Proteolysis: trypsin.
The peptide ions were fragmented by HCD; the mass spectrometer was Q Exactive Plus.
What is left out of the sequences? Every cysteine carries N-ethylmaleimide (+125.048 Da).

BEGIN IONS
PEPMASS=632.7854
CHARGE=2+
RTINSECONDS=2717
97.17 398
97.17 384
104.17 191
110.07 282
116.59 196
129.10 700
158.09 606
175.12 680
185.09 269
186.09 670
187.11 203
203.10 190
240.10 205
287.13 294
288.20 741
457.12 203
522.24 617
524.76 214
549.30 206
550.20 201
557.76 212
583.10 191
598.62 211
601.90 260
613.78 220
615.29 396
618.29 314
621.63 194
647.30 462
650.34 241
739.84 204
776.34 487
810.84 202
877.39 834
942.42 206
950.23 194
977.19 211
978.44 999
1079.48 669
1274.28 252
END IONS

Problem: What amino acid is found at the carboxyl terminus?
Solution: R (arginine).

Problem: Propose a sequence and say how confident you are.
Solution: NATTTEEDDLR (secure, 99%)

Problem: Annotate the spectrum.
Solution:
175.12	y1
288.20	y2
647.30	y5
776.34	y6
877.39	y7
978.44	y8
1079.48	y9
186.09	b2
287.13	b3
158.09	a2
185.09	internal-TT-H2O
203.10	internal-TT

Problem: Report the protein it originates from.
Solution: GH17801p (Dmel\CG17660, Q9VQ34), residues 491 to 501.

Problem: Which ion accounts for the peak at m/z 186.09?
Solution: The ion b2 gives the peak at m/z 186.09; it corresponds to the first 2 residues (NA), charge 1+.